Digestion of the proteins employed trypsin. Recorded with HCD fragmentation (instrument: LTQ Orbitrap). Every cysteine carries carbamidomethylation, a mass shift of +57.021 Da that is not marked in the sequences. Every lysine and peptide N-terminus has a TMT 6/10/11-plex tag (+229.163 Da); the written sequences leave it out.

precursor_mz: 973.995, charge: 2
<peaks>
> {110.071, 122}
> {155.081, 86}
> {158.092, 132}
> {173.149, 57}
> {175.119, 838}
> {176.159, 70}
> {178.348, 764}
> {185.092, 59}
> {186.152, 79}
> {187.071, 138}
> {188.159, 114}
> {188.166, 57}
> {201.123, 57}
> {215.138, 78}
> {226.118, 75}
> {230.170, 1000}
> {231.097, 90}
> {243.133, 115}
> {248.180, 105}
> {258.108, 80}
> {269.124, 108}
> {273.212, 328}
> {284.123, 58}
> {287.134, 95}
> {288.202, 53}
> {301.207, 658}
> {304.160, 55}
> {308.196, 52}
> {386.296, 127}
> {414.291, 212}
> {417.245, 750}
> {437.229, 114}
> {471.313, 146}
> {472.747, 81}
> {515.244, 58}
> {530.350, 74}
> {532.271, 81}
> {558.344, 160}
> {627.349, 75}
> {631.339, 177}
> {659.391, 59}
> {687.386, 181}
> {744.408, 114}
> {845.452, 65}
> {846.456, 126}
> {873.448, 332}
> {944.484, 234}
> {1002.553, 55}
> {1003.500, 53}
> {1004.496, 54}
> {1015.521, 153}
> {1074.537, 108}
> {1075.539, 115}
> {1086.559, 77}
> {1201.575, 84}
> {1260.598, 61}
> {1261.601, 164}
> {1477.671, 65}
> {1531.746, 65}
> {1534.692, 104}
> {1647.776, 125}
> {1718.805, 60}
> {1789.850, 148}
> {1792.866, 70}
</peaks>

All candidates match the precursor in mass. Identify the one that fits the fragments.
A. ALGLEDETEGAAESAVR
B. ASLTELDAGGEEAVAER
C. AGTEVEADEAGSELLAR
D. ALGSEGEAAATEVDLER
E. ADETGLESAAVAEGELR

Best fit: D

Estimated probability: 99%
Assigned peaks: {"y1-NH3": 158.09, "y1": 175.12, "EG internal": 187.07, "LE-CO internal": 215.14, "intact tag": 230.17, "TE internal": 231.10, "LE internal": 243.13, "GEA internal": 258.11, "a1": 273.21, "y2-NH3": 287.13, "b1": 301.21, "y2": 304.16, "a2": 386.30, "b2": 414.29, "y3": 417.25, "b3": 471.31, "y4-NH3": 515.24, "a4": 530.35, "y4": 532.27, "b4": 558.34, "y5": 631.34, "a5": 659.39, "b5": 687.39, "b6": 744.41, "a7": 845.45, "b7": 873.45, "b8": 944.48, "y9": 1003.50, "y9 M+1": 1004.50, "b9": 1015.52, "y10": 1074.54, "y10 M+1": 1075.54, "b10": 1086.56, "y12": 1260.60}